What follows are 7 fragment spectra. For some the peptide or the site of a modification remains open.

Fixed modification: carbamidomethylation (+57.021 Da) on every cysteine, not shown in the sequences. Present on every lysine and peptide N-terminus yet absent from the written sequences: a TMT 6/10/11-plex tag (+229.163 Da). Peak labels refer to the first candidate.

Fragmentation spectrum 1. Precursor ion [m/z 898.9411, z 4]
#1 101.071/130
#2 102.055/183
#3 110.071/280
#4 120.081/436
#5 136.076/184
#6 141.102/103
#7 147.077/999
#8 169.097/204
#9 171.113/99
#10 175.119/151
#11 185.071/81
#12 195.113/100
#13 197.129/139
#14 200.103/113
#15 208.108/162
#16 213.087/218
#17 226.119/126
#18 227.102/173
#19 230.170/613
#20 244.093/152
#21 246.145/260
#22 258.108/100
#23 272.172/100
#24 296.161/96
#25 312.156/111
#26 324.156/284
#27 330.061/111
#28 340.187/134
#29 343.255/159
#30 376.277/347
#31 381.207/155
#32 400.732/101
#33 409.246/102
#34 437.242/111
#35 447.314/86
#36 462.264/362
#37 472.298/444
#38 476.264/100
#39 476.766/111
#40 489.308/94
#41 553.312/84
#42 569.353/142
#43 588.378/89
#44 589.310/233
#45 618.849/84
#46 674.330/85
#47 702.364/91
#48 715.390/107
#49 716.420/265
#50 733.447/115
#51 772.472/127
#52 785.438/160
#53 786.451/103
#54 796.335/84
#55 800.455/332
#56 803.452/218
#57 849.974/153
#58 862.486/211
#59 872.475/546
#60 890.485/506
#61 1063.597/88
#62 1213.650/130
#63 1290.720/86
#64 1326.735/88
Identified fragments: y1 = 147.077, y2 = 246.145, b1 = 343.255, b2 = 472.298, b3 = 569.353, b4 = 716.420, b5 = 803.452, b6 = 890.485, b15(2+) = 1063.597, b5-H2O = 785.438, b6-H2O = 872.475, a6 = 862.486, int. PDV = 312.156, int. PPE = 324.156, int. PEL = 340.187, int. PPEL = 437.242, int. VMK = 588.378, int. PDVMK = 800.455, imm(Q) = 101.071, imm(E) = 102.055, imm(F) = 120.081, intact tag = 230.170
Possible peptides:
- IEPFSSPPELPDVMKPQDS[Phospho]GGSANEQAVQ (45%)
- IEPFSSPPELPDVMKPQDSGGS[Phospho]ANEQAVQ (45%)

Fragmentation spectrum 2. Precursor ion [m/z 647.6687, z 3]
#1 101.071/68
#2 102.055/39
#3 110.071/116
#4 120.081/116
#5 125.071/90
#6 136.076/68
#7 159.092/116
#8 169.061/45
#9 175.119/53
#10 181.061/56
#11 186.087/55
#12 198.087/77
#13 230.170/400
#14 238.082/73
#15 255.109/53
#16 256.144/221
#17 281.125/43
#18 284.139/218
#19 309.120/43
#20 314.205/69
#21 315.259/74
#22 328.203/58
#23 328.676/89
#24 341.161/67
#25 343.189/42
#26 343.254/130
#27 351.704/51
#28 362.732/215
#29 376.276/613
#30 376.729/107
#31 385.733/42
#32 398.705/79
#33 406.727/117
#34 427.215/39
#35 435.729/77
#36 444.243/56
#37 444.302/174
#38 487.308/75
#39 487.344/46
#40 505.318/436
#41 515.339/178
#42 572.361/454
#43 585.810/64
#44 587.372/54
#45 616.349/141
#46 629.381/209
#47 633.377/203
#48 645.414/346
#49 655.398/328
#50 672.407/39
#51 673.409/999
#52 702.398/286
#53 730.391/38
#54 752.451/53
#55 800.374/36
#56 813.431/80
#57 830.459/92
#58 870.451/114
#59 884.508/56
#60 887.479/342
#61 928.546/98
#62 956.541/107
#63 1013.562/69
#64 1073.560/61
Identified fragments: y1 = 376.276, y2 = 505.318, y3 = 633.377, y4 = 800.374, b1 = 343.254, b2 = 444.302, b3 = 515.339, b4 = 572.361, b5 = 673.409, b7 = 956.541, b8 = 1013.562, y2-H2O = 487.308, y3-NH3 = 616.349, y4-H3PO4 = 702.398, y4-H3PO4(2+) = 351.704, y5-H3PO4 = 830.459, y6-H3PO4 = 887.479, y6-H3PO4(2+) = 444.243, y7-H3PO4 = 1073.560, y8-H3PO4(2+) = 585.810, b5-H2O = 655.398, b6-H2O = 752.451, a1 = 315.259, a3 = 487.344, a5 = 645.414, a7 = 928.546, int. GQ = 186.087, int. PW-CO = 256.144, int. PW = 284.139, int. PWG = 341.161, imm(Q) = 101.071, imm(E) = 102.055, imm(W) = 159.092, intact tag = 230.170
Possible peptides:
- LTAGTPWGQS[Phospho]QEK (99%)
Backbone bonds with an ion: 11 of 12

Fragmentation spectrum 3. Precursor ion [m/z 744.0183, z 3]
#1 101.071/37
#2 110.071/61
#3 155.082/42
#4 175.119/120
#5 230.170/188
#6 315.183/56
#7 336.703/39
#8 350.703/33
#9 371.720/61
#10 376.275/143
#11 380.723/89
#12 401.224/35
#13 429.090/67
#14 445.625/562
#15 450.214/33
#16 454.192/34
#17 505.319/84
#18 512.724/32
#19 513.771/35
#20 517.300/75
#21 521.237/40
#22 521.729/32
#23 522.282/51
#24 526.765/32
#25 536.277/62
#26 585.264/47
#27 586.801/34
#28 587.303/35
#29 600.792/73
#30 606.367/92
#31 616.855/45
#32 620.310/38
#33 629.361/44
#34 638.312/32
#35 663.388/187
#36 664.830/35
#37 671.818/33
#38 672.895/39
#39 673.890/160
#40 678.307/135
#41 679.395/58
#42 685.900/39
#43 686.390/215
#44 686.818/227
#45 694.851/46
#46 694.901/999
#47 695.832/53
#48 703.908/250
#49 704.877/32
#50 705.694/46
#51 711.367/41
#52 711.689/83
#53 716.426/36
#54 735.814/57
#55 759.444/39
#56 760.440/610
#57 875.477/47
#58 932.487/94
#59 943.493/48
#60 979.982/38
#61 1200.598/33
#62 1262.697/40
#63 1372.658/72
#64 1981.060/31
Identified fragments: y1 = 376.275, y2 = 505.319, y3 = 606.367, y4 = 663.388, y5 = 760.440, y5(2+) = 380.723, y6 = 875.477, y7 = 932.487, b7(2+) = 521.237, b8(2+) = 585.264, b11(2+) = 735.814, y5-H2O(2+) = 371.720, b4-H3PO4 = 629.361, b4-H3PO4(2+) = 315.183, b5-H3PO4(2+) = 350.703, b7-H3PO4 = 943.493, b7-NH3(2+) = 512.724, b8-H3PO4(2+) = 536.277, b9-H3PO4 = 1200.598, b9-H3PO4(2+) = 600.792, b11-H3PO4(2+) = 686.818, prec-H3PO4(3+) = 711.367, imm(Q) = 101.071, intact tag = 230.170
Possible peptides:
- RSSS[Phospho]AENQEGDPGTEK (60%)
- RSS[Phospho]SAENQEGDPGTEK (20%)
- RS[Phospho]SSAENQEGDPGTEK (20%)

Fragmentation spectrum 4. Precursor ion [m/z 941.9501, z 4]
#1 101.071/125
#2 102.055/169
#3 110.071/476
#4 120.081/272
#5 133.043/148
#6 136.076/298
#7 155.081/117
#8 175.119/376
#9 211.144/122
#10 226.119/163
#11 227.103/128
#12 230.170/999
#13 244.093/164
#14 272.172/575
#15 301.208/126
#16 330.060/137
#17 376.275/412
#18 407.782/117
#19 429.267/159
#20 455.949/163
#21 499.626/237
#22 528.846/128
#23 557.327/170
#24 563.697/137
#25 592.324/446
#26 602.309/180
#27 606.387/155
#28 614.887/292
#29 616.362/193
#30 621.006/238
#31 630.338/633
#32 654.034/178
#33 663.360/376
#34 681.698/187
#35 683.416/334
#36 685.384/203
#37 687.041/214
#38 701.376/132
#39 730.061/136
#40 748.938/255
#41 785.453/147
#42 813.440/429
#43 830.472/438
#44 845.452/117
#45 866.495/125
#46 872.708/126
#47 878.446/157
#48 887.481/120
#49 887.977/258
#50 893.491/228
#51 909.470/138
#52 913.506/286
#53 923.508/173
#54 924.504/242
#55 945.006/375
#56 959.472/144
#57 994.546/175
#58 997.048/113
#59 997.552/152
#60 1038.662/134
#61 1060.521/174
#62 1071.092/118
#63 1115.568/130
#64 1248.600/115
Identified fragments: y1 = 175.119, y2 = 272.172, b3(2+) = 407.782, b5(2+) = 528.846, b7(2+) = 614.887, b8(2+) = 683.416, b8(3+) = 455.949, b9(2+) = 748.938, b9(3+) = 499.626, b10(2+) = 830.472, b11(2+) = 887.977, b11(3+) = 592.324, b12(2+) = 945.006, b12(3+) = 630.338, b13(2+) = 994.546, b13(3+) = 663.360, b14(3+) = 687.041, b15(3+) = 730.061, y5-H3PO4 = 602.309, y6-H3PO4 = 701.376, y11-H3PO4 = 1248.600, b5-H2O = 1038.662, imm(E) = 102.055, imm(H) = 110.071, imm(F) = 120.081, imm(C(cam)) = 133.043, imm(Y) = 136.076, intact tag = 230.170
Possible peptides:
- KNIIEATHMYDNVAEACSTTEEVFNS[Phospho]PR (99%)
Backbone bonds with an ion: 13 of 27

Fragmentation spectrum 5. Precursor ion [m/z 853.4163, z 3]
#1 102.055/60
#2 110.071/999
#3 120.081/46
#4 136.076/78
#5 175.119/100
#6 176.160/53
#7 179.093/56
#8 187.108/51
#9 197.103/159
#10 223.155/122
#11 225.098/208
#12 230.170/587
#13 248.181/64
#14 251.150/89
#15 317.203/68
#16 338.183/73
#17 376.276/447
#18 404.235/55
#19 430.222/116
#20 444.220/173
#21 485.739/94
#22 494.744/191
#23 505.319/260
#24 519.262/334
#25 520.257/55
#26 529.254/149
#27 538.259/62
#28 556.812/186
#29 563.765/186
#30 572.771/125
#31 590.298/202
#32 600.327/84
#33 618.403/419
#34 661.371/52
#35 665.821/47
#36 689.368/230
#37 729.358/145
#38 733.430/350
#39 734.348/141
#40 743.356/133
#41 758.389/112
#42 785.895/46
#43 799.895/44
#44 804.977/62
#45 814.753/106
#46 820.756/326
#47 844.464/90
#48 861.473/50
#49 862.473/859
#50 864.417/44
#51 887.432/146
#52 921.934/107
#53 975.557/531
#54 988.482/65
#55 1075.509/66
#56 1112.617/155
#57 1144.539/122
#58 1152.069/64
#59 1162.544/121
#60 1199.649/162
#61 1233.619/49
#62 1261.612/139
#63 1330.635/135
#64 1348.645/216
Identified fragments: y1 = 376.276, y2 = 505.319, y3 = 618.403, y4 = 733.430, y5 = 862.473, y6 = 975.557, y7 = 1112.617, y7(2+) = 556.812, y8 = 1199.649, y8(2+) = 600.327, b1 = 317.203, b2 = 404.235, b3 = 519.262, b4 = 590.298, b5 = 689.368, y5-H2O = 844.464, b6-H3PO4 = 758.389, b7-H3PO4 = 887.432, b8-H3PO4 = 988.482, b9-H3PO4 = 1075.509, b10-H3PO4 = 1162.544, b11-H3PO4 = 1261.612, b12-H3PO4 = 1348.645, b13-H3PO4(2+) = 743.356, b14-H3PO4(2+) = 799.895, b15-H3PO4(2+) = 864.417, b16-H3PO4(2+) = 921.934, a5 = 661.371, prec-H3PO4(3+) = 820.756, int. SV = 187.108, int. SH-CO = 197.103, int. HI-CO = 223.155, int. SH = 225.098, int. HI = 251.150, int. SHI = 338.183, imm(E) = 102.055, imm(H) = 110.071, intact tag = 230.170
Possible peptides:
- SSDAVS[Phospho]ETSSVSHIEDLEK (95%)
Backbone bonds with an ion: 13 of 18

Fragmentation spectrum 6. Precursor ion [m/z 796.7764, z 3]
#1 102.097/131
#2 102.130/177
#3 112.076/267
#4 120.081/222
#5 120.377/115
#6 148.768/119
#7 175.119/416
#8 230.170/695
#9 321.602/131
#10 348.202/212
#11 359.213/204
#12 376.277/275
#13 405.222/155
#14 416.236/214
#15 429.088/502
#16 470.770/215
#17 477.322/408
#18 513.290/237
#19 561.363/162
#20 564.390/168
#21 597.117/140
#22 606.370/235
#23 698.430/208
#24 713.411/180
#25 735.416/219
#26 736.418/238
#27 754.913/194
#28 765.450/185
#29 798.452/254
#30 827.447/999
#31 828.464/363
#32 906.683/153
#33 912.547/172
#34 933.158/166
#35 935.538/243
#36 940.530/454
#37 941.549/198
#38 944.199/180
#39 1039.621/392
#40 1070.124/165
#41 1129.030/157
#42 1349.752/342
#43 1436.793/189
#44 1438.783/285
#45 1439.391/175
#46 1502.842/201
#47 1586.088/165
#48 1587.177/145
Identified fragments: y1 = 376.277, y2 = 477.322, y3 = 606.370, y4 = 735.416, y6 = 935.538, y10 = 1349.752, b2 = 416.236, b3 = 513.290, b5 = 713.411, b6 = 827.447, b7 = 940.530, b8 = 1039.621, b12-NH3 = 1436.793, intact tag = 230.170
Possible peptides:
- GEPVTNLVPSMVSLEETK (99%)
Backbone bonds with an ion: 11 of 17

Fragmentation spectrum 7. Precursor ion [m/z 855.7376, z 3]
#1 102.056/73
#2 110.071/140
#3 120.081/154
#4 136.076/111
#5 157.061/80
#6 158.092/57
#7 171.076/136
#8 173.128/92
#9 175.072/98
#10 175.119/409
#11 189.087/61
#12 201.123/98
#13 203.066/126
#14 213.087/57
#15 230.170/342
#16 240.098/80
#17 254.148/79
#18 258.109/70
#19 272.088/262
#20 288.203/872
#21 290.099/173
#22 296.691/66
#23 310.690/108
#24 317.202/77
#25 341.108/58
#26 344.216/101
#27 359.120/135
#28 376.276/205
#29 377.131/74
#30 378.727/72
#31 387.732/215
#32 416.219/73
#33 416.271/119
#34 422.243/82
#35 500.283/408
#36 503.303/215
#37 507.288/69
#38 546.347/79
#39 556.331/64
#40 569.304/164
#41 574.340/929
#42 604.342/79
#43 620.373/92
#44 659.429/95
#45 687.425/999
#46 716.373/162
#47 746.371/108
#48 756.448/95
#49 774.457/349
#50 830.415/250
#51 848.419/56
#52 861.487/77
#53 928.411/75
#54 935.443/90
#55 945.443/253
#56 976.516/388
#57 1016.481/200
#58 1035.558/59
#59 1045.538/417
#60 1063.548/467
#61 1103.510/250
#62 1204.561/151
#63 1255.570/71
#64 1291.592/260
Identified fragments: y1 = 175.119, y2 = 288.203, y4 = 500.283, b1 = 317.202, b2 = 416.271, b3 = 503.303, b4 = 574.340, b5 = 687.425, b6 = 774.457, b7 = 861.487, b8 = 976.516, b9 = 1063.548, y1-NH3 = 158.092, y5-H3PO4 = 569.304, y6-H3PO4 = 716.373, y7-H3PO4 = 830.415, y8-H3PO4 = 945.443, y9-H3PO4 = 1016.481, y10-H3PO4 = 1103.510, y11-H3PO4 = 1204.561, y12-H3PO4 = 1291.592, b4-H2O = 556.331, b6-H2O = 756.448, b9-H2O = 1045.538, a4 = 546.347, a5 = 659.429, a9 = 1035.558, int. SS-H2O = 157.061, int. ST-H2O = 171.076, int. IS-CO = 173.128, int. SS = 175.072, int. ST = 189.087, int. IS = 201.123, int. SD = 203.066, int. PD = 213.087, int. SSD-H2O = 272.088, int. SSD = 290.099, int. SSDS = 377.131, imm(F) = 120.081, intact tag = 230.170
Possible peptides:
- SVSAISSDSISTSADNFS[Phospho]PDLR (99%)
Backbone bonds with an ion: 12 of 21

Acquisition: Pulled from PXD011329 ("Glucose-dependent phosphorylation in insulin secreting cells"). The sample originates from Rattus norvegicus. Digest: trypsin. MS instrument: LTQ Orbitrap Elite.